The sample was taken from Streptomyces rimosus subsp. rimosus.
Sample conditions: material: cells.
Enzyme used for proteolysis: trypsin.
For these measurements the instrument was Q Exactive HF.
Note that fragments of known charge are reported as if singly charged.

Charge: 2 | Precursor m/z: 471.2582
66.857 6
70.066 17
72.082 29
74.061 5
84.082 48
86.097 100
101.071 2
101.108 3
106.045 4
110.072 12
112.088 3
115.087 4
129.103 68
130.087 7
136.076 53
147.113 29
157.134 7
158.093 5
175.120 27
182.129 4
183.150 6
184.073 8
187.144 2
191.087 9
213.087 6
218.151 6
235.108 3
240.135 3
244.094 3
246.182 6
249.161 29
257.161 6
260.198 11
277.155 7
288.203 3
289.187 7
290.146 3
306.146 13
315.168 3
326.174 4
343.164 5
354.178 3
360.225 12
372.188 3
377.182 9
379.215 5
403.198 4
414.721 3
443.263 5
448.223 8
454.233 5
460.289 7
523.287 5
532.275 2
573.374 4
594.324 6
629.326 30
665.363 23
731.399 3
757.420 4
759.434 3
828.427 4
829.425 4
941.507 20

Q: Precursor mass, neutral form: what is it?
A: 940.502 Da; that is (m/z − 1.00728) times 2.

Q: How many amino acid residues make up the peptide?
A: A total of 9 residues.

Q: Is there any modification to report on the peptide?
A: No, none to report.

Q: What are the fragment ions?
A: 147.113 = y1 +K; 218.151 = y2 +A; 289.187 = y3 +A; 360.225 = y4 +A; 523.287 = y5 +Y; 594.324 = y6 +A; 665.363 = y7 +A; 828.427 = y8 +Y; 414.721 = y8(2+); 277.155 = b2 +IY; 129.103 = y1-H2O; 130.087 = y1-NH3; 249.161 = a2; 941.507 = parent; 306.146 = internal YAA; 377.182 = internal AAYA; 84.082 = imm(K-NH3); 86.097 = imm(L/I); 101.108 = imm(K); 136.076 = imm(Y); 829.425 = y8 isotope

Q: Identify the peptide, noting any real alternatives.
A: {"IYAAYAAAK": 0.99}

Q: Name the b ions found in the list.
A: b2.

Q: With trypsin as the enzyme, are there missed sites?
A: Zero missed sites.

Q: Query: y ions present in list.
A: y1, y2, y3, y4, y5, y6, y7 and y8.

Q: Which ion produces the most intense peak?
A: At m/z 86.097: imm(L/I), corresponding to the immonium ion of leucine or isoleucine.